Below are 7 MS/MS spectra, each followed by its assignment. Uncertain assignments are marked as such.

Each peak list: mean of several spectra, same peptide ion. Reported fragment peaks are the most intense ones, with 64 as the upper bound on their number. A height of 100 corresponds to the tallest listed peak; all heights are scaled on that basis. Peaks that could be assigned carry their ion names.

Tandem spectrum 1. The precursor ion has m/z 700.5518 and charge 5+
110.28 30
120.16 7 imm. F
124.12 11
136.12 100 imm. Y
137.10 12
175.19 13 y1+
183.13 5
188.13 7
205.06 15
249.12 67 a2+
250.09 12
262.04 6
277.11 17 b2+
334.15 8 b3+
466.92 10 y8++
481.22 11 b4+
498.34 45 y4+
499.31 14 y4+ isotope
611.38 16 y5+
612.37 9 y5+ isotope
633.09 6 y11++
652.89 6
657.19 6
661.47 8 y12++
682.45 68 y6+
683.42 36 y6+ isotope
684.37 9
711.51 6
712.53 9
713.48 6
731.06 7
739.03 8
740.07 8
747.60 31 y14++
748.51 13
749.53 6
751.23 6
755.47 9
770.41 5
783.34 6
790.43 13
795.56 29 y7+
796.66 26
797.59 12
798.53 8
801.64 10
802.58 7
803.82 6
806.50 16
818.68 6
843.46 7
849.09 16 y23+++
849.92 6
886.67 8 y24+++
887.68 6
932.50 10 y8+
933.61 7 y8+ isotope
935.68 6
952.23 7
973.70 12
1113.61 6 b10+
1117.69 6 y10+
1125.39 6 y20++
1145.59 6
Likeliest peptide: YLGM(+15.99)VN(+0.98)M(+15.99)IGTHFEENHVATGFANHLAIPILR
Confidence: 50%
Other possibilities: YLGM(+15.99)VNM(+15.99)IGTHFEEN(+0.98)HVATGFANHLAIPILR, 45%
Localization is not certain.

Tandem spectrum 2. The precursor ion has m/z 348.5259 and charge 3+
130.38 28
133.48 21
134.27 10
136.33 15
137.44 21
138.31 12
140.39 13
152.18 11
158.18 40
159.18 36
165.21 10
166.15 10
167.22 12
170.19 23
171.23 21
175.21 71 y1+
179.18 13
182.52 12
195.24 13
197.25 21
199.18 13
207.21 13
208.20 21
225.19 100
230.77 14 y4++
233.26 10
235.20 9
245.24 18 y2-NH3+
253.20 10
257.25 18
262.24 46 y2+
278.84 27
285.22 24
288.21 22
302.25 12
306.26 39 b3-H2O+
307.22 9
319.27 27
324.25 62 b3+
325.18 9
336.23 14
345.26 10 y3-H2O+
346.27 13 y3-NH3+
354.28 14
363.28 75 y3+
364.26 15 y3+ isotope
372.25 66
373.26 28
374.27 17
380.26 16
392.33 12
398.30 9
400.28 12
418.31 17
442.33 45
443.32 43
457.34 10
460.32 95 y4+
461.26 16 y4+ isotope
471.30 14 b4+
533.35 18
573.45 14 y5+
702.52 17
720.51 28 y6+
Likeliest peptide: VSHFLPTSR
Confidence: 99%
PTMs: none | Order not fixed by the main ion series: V1-H3

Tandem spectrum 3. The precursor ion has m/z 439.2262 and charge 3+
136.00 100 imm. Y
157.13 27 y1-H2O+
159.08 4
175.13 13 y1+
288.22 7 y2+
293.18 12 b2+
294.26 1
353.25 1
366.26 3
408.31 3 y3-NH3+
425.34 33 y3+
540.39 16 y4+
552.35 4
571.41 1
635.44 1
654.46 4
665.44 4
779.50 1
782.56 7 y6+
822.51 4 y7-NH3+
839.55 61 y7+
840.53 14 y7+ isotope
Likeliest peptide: YEAIGELDHIR
Confidence: 99%
PTMs: none | Order not fixed by the main ion series: Y1-E2, A3-I4, E6-L7

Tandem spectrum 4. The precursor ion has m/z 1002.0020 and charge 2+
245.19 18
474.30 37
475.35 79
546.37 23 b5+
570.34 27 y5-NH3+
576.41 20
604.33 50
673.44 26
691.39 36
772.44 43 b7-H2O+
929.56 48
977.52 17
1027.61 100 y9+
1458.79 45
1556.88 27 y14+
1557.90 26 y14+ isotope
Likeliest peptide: VSPYVDESVVIDINPDNK
Confidence: 60%
Other possibilities: something unlisted, 40%

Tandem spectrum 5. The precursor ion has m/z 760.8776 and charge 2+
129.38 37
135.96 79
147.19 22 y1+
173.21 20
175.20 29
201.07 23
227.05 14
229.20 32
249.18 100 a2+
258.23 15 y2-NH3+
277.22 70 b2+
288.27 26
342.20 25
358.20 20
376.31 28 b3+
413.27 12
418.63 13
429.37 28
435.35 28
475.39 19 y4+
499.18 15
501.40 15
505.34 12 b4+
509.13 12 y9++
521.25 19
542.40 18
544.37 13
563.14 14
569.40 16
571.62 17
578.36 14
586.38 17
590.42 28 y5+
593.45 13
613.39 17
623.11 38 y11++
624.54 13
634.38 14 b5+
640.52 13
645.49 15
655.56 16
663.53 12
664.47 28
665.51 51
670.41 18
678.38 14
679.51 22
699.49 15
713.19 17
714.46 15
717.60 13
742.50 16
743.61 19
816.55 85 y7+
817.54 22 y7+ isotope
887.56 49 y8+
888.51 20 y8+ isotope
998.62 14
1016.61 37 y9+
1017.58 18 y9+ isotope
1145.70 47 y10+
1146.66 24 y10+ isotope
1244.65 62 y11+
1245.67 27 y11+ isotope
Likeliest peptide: YIVEEAPEDAEKK
Confidence: 99%
PTMs: none | Order not fixed by the main ion series: Y1-I2, P7-E8, A10-K12

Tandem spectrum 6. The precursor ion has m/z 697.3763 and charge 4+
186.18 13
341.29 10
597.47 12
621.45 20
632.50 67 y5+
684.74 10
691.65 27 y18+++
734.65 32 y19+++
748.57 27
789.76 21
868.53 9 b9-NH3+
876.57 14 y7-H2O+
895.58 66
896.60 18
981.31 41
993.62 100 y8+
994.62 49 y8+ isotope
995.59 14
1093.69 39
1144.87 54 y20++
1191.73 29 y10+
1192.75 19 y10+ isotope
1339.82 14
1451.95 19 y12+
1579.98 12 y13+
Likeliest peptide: VQGITSEIGNAHQLFVVVFDTDRLK
Confidence: 90%
PTMs: none | Order not fixed by the main ion series: V1-T5, I8-H12, L14-F15, V18-D20, T21-K25

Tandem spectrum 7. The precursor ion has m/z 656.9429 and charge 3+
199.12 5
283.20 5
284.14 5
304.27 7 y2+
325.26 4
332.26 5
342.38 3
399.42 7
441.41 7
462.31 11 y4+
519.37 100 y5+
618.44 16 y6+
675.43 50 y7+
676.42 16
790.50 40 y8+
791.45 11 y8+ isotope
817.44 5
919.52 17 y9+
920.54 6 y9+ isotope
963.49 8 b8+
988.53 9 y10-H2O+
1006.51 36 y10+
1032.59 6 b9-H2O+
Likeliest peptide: WHSNGM(+15.99)SFSEDGVGSAER
Confidence: 75%
Other possibilities: W(+15.99)HSNGMSFSEDGVGSAER, 15%
Localization is not certain.

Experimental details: Species sampled: Zea mays. The peptide ions were fragmented by HCD. Low-resolution MS/MS; allow 0.5 m/z on fragment masses.